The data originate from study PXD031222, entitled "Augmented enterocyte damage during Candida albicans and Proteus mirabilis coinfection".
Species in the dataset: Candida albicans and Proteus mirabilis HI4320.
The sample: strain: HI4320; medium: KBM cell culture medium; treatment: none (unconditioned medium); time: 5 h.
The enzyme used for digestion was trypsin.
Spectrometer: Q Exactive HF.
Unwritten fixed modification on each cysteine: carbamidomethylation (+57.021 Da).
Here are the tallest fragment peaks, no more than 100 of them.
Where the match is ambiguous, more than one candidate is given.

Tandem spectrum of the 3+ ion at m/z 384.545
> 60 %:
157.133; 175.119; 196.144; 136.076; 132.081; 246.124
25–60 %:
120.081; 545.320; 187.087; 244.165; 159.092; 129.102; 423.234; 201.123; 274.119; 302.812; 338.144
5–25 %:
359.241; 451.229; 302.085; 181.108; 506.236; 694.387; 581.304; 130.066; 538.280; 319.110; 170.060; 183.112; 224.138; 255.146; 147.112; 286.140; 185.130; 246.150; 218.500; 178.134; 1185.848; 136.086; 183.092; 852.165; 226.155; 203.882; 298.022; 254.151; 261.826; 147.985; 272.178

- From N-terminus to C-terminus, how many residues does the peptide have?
  Its length is 10 residues.

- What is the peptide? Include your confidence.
  ALSWLEAHPK (near certain, 99%)

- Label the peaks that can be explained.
  157.133  a(2)
244.165  y(2)
159.092  immonium W
129.102  y(1)-H2O
694.387  y(6)
581.304  y(5)
147.112  y(1)
185.130  b(2)
226.155  y(2)-H2O
254.151  b(3)-H2O

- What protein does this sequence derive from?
  Glutamate--cysteine ligase (gshA, B4EUV9, Proteus mirabilis), residues 8 to 17.

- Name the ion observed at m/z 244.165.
  m/z 244.165 corresponds to y(2), i.e. the last 2 residues (PK), charge 1+.